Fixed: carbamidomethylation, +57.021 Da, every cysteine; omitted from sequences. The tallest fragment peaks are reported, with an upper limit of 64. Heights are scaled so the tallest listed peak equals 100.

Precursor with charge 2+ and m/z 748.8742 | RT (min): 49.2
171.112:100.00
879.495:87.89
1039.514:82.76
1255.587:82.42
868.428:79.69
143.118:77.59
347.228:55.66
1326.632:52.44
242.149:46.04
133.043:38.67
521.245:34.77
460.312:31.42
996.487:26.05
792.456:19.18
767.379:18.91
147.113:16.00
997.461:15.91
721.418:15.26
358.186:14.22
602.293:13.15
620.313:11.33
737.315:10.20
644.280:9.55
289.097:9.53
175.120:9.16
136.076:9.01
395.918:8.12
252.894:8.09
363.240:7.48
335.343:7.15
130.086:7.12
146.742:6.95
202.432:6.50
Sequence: AVASECSANFISIK 99%
Elemental formula: C64H105N17O22S
Monoisotopic mass: 1495.7341 Da
Share of listed intensity explained: 70%
Cleavages seen: 9 of 13
Residues whose order the peaks leave open: A1-V2, S4-E5, N9-F10, S12-I13
Marked peaks:
171.112:100.00 = b2
879.495:87.89 = y8
1039.514:82.76 = y9
1255.587:82.42 = y11
868.428:79.69 = ?
143.118:77.59 = a2
347.228:55.66 = y3
1326.632:52.44 = y12
242.149:46.04 = b3
133.043:38.67 = imm C(cam)
521.245:34.77 = ?
460.312:31.42 = y4
996.487:26.05 = ?
792.456:19.18 = y7
767.379:18.91 = ?
147.113:16.00 = y1
997.461:15.91 = ?
721.418:15.26 = y6
358.186:14.22 = ?
602.293:13.15 = ?
620.313:11.33 = ?
737.315:10.20 = ?
644.280:9.55 = ?
289.097:9.53 = ?
175.120:9.16 = ?
136.076:9.01 = ?
395.918:8.12 = ?
252.894:8.09 = ?
363.240:7.48 = ?
335.343:7.15 = ?
130.086:7.12 = y1-NH3
146.742:6.95 = ?
202.432:6.50 = ?

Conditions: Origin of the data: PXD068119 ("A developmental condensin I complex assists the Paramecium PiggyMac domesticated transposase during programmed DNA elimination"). The sample was sourced from Paramecium tetraurelia. Proximity-labelled proteins separated in gel; plugs destained, reduced (DTT), alkylated (IAA), trypsin digested, ZipTip desalted; nano-LC C18 98-min gradient on Q Exactive Plus, positive mode, Top20 HCD DDA. The sample was digested using trypsin.